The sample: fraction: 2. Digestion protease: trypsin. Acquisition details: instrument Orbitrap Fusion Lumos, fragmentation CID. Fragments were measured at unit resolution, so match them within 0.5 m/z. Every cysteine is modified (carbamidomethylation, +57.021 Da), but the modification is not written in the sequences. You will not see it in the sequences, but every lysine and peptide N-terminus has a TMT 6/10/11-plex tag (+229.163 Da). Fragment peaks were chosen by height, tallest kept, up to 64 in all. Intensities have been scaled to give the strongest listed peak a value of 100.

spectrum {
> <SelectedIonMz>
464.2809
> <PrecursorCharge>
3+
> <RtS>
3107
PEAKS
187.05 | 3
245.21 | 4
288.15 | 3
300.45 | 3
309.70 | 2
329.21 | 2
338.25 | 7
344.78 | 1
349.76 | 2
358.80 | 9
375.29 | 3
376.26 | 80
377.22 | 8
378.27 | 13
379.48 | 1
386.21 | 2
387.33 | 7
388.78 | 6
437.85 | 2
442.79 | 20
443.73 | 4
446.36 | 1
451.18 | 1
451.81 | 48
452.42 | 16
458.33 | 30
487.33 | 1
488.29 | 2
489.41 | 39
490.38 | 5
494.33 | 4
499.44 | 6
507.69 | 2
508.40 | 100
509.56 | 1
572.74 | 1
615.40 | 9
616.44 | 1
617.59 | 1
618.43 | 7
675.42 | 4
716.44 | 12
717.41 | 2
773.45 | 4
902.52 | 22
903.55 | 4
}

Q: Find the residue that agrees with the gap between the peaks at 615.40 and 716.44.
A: Gap: 101.04 | Match: threonine (T) | Residue mass: 101.05

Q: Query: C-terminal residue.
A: K, lysine.

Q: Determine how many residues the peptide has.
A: 10 residues in total.

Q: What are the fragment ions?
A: b9 2+ 508.40; y1 376.26; b8 2+ 451.81; y2 489.41; p-H2O 3+ 458.33; b8 902.52; b8-H2O 2+ 442.79; b7-H2O 2+ 378.27; b6 716.44; b5 615.40; b6 2+ 358.80; y1 13C 377.22; y4 2+ 338.25; b7 2+ 387.33; y3 618.43; y5 2+ 388.78; b9-H2O 2+ 499.44; y2 13C 490.38; y2 2+ 245.21; b8 13C 903.55; y4 675.42; b7 773.45; y3 2+ 309.70; b6-H2O 2+ 349.76; b6 13C 717.41; b5 13C 616.44; b3 487.33

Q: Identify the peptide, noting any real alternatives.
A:
  GSLGATGEIK	0.99

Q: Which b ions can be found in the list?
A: b3, b5, b6, b7, b8 and b9.

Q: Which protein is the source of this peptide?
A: Neuroblast differentiation-associated protein AHNAK (AHNAK, Q09666), residues 5463 to 5472.